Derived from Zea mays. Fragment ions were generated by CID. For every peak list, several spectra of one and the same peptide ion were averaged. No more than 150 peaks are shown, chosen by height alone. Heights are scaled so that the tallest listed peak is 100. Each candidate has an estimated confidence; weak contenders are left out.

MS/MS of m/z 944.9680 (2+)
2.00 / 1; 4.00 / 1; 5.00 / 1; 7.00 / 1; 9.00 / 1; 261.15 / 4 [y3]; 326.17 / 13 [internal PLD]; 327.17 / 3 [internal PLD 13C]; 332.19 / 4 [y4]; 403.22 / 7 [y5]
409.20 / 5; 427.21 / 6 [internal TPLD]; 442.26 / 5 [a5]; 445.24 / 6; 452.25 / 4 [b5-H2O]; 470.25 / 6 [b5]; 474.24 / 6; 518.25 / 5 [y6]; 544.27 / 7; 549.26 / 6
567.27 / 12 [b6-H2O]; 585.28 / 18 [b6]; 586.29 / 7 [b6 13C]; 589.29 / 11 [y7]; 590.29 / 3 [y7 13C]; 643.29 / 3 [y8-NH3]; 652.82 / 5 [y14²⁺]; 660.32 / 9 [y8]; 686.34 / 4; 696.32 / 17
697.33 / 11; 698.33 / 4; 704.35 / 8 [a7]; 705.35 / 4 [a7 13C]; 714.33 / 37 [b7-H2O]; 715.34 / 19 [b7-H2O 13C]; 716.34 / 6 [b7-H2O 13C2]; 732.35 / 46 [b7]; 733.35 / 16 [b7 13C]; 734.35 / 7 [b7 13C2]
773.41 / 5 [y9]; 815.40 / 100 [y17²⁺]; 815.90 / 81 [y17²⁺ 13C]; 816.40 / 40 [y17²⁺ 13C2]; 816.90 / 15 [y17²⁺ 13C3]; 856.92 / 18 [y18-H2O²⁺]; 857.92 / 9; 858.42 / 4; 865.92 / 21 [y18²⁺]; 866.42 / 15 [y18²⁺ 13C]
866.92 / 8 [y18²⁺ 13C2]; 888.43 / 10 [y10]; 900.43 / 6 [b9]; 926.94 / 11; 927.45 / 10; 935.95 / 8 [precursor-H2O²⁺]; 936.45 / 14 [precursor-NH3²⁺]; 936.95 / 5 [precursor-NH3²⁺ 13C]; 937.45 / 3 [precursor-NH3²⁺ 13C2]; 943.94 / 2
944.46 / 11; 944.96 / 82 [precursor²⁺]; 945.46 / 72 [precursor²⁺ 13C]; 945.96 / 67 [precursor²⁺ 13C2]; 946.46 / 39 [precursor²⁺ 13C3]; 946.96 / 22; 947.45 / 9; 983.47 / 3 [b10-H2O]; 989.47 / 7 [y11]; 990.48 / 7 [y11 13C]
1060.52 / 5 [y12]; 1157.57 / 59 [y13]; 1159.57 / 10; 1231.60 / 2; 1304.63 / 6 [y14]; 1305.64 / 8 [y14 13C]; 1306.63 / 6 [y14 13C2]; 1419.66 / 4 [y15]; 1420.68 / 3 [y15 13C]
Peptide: ASTPLDFPATDLAADAAGGK - 0.99
Elemental formula: C82H129N21O30
Calculated monoisotopic mass: 1887.9214 Da
Intensity explained: 86%
Bond coverage: 15 of 19
Order not fixed by the main ion series: A1-S2, P4-L5, G18-K20